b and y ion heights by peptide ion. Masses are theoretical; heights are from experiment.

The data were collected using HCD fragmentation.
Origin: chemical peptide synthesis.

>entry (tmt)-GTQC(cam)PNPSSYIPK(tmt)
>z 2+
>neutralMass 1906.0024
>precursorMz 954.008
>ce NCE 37
|M/Z|I(rel)|annotation|
|---|---|---|
|1434.6885|5|b11|
|1321.6044|8|b10|
|1231.6884|3|y9|
|1158.5411|7|b9|
|1071.5090|4|b8|
|1020.5927|7|y7|
|984.4771|1|b7|
|923.5400|1|y6|
|887.4243|26|b6|
|836.5079|3|y5|
|773.3813|1|b5|
|749.4759|2|y4|
|676.3286|29|b4|
|586.4125|7|y3|
|516.2979|17|b3|
|473.3285|100|y2|
|388.2393|8|b2|
|376.2757|11|y1|
|287.1917|4|b1|

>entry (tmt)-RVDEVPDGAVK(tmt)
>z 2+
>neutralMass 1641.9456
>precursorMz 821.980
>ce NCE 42
|M/Z|I(rel)|annotation|
|---|---|---|
|1267.6843|7|b10|
|1097.5789|6|b8|
|1043.5934|7|y8|
|1040.5574|82|b7|
|914.5508|9|y7|
|828.4777|21|b5|
|815.4824|58|y6|
|729.4092|41|b4|
|603.4027|70|y4|
|600.3667|100|b3|
|549.2931|5|b8^2|
|520.7823|5|b7^2|
|485.3397|11|b2|
|475.3441|27|y2|
|386.2713|33|b1|
|376.2757|91|y1|

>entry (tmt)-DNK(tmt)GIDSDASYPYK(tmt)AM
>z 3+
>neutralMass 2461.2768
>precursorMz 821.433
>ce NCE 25
|M/Z|I(rel)|annotation|
|---|---|---|
|1361.6609|10|y10|
|1159.6019|12|y8|
|1088.5648|4|y7|
|1059.5507|5|y15^2|
|1002.5292|5|y14^2|
|1001.5328|5|y6|
|942.9727|1|b13^2|
|861.4410|2|b12^2|
|838.4694|63|y5|
|812.9146|87|b11^2|
|795.3896|1|y12^2|
|741.4167|4|y4|
|731.3829|34|b10^2|
|687.8669|23|b9^2|
|652.3483|78|b8^2|
|594.8349|4|b7^2|
|578.3533|4|y3|
|551.3188|100|b6^2|
|501.2700|7|y6^2|
|493.8054|10|b5^2|
|459.2401|1|b2|
|437.2634|2|b4^2|
|419.7383|21|y5^2|
|408.7526|3|b3^2|
|345.1971|10|b1|

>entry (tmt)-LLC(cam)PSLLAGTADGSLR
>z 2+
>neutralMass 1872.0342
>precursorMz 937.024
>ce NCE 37
|M/Z|I(rel)|annotation|
|---|---|---|
|1698.9298|3|b15|
|1530.7944|19|y15|
|1498.8137|2|b13|
|1441.7922|8|b12|
|1417.7104|22|y14|
|1257.6797|47|y13|
|1160.6270|5|y12|
|1154.6805|3|b9|
|1097.6591|9|b8|
|1073.5950|5|y11|
|1026.6219|12|b7|
|960.5109|10|y10|
|913.5378|19|b6|
|847.4268|13|y9|
|800.4538|12|b5|
|776.3897|11|y8|
|616.3690|40|b3|
|547.2834|4|y5|
|456.3383|45|b2|
|432.2565|100|y4|
|343.2543|76|b1|
|288.2030|3|y2|
|175.1190|26|y1|